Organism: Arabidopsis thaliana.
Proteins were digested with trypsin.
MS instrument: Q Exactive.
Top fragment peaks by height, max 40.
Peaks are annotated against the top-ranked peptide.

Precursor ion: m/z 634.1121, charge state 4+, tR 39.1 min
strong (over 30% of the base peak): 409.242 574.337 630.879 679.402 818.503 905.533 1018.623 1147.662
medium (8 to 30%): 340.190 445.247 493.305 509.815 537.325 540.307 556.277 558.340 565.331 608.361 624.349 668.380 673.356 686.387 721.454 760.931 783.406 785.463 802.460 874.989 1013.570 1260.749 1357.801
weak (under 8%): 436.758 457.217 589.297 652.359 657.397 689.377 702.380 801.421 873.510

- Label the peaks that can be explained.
  * 537.33 = y4
* 608.36 = y5
* 721.45 = y6
* 818.50 = y7
* 905.53 = y8
* 1018.62 = y9
* 509.82 = y9^2
* 1147.66 = y10
* 574.34 = y10^2
* 1260.75 = y11
* 630.88 = y11^2
* 1357.80 = y12
* 679.40 = y12^2
* 760.93 = y13^2
* 874.99 = y15^2
* 686.39 = b6
* 785.46 = b7
* 1013.57 = b9
* 565.33 = y10-18^2
* 668.38 = b6-18
* 340.19 = internal PIE
* 445.25 = internal PTFV
* 540.31 = internal PIEIS
* 673.36 = internal PTFVLD

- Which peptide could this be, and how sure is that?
  * LVQPTFVLDYPIEISPLAKPHR - 99%

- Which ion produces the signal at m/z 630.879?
  You are looking at y11^2 at m/z 630.879, which corresponds to the last 11 residues (IEISPLAKPHR), charge 2+.